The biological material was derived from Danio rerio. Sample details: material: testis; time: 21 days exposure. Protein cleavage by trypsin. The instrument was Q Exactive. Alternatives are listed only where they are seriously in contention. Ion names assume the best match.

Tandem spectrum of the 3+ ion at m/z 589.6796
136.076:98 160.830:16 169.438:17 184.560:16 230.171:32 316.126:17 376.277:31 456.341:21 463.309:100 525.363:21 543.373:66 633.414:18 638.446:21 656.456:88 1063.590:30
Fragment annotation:
- 376.28: y1 +K[+229.1629]
- 463.31: y2 +S
- 633.41: y4 +GI
- 456.34: b2 +[+229.1629]-LI
- 543.37: b3 +S
- 656.46: b4 +L
- 1063.59: b7 +YED
- 525.36: b3-18
- 638.45: b4-18
- 136.08: imm. Y
- 230.17: cleaved tag
Suggested sequence: [+229.1629]-LISLYEDAGISK[+229.1629]
Confidence: confident, 99%
PTMs: a TMT 6/10/11-plex tag on the N-terminus and a TMT 6/10/11-plex tag on K12 | Theoretical neutral mass: 1766.0231 Da | Precursor mass error: -3.5 ppm | Intensity explained: 89% | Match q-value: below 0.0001 | Residues the ladder does not order: L1-I2, Y5-D7, G9-I10